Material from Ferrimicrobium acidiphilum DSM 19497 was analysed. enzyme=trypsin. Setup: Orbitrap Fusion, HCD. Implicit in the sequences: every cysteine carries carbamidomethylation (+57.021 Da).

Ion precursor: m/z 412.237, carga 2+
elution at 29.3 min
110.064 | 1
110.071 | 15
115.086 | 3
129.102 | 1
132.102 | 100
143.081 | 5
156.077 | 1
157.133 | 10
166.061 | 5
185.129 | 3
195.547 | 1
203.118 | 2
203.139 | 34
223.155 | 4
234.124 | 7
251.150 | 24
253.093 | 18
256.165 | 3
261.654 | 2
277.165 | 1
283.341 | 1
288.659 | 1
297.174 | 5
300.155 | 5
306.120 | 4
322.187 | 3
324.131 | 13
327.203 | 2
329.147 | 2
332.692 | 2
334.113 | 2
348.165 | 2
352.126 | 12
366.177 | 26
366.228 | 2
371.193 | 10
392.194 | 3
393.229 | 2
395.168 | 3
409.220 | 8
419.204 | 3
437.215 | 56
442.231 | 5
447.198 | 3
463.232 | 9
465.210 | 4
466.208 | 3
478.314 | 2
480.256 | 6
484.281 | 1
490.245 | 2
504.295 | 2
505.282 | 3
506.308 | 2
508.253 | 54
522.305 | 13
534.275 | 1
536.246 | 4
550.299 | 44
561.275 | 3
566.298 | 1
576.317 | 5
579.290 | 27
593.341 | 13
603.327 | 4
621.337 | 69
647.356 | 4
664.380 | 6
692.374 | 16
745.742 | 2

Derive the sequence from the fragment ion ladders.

From precursor m/z 412.237 and charge 2+, the neutral mass comes to 822.459 Da.

Stepping through the b ions from the N-terminus, beginning from a proton (1.007):
b2 251.150: +250.143 = a gap (could be H + L/I, in either order)
b3 366.177: +115.027 = D
b4 437.215: +71.038 = A
b5 550.299: +113.084 = L/I
b6 621.337: +71.038 = A
b7 692.374: +71.037 = A
MH+ minus water minus the last b ion: 113.08 = L/I

These singly charged ions give only part of the sequence: <250.143>DALAAL. L is written for L/I.

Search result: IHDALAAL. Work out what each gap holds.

250.143: IH, 250.143 by calculation
The whole peptide comes to 822.460 Da, against 822.459 measured.

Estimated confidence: 0.99
Marked peaks: immonium H (110.071); int AA-CO (115.086); y1+ (132.102); int AA (143.081); y2-H2O+ (185.129); y2+ (203.139); a2+ (223.155); b2+ (251.150); int HD (253.093); y3-H2O+ (256.165); int DAL (300.155); int HDA (324.131); int ALAA (327.203); b3-H2O+ (348.165); b3+ (366.177); int DALA (371.193); a4+ (409.220); b4-H2O+ (419.204); b4+ (437.215); a5+ (522.305); b5+ (550.299); a6+ (593.341); b6-H2O+ (603.327); b6+ (621.337); a7+ (664.380); b7+ (692.374)